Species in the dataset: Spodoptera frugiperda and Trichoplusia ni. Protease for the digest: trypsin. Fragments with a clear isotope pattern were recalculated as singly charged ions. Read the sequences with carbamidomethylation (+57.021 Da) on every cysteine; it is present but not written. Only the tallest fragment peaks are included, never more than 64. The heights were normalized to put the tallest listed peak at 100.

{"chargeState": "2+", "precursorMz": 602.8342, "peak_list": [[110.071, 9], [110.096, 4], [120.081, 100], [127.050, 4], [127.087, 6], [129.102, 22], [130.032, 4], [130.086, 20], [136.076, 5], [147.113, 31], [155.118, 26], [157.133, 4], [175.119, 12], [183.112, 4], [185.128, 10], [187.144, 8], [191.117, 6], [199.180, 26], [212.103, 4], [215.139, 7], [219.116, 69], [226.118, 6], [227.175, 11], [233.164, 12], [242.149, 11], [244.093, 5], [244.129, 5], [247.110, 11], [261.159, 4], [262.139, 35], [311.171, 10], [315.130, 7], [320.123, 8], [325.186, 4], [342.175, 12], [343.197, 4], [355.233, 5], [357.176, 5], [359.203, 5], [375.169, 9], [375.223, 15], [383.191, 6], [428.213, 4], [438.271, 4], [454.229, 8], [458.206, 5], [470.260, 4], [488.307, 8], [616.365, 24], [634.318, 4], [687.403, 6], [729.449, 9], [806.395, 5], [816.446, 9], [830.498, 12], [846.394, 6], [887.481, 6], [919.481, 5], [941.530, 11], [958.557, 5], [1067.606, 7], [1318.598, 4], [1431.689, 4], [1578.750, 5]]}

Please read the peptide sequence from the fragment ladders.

Precursor (2+) at m/z 602.8342: neutral mass 1203.654 Da.

The y series goes from the C-terminus, and its starting value is water plus a proton (19.018):
y1 147.113: +128.095 = K
y2 262.139: +115.026 = D
y3 375.223: +113.084 = L/I
y4 488.307: +113.084 = L/I
y 616.365: +128.058 = a gap consistent with Q, or A + G
y 729.449: +113.084 = L/I
y 830.498: +101.049 = T
y 958.557: +128.059 = Q
Between the last y ion and the whole peptide (MH+): 246.10 = a gap consistent with M(+15.99) + V

b series from the N-terminal end, starting value H+ (1.007):
b2 247.110: +246.103 = a gap consistent with M(+15.99) + V
b3 375.169: +128.059 = Q

Reading, N- to C-terminus: (246.103 Da)QTL(128.058 Da)LLDK (unresolved stretches are given as masses). L stands for leucine or isoleucine, which have the same mass.

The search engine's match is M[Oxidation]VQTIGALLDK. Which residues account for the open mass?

246.103: M[Oxidation]V, 246.104 by calculation
128.058: GA, 128.059 by calculation
Total: 1203.653 Da calculated, 1203.654 Da from the precursor.

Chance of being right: 99%
Peaks accounted for:
- 129.10: y1-H2O+
- 130.09: y1-NH3+
- 147.11: y1+
- 183.11: b2-CH4SO+
- 219.12: a2+
- 242.15: int(IGA)
- 244.13: y2-H2O+
- 247.11: b2+
- 262.14: y2+
- 311.17: b3-CH4SO+
- 325.19: int(QTI-H2O)
- 343.20: int(QTI)
- 355.23: int(IGAL)
- 375.17: b3+
- 375.22: y3+
- 458.21: b4-H2O+
- 488.31: y4+
- 616.37: y6+
- 729.45: y7+
- 830.50: y8+
- 941.53: y9-NH3+
- 958.56: y9+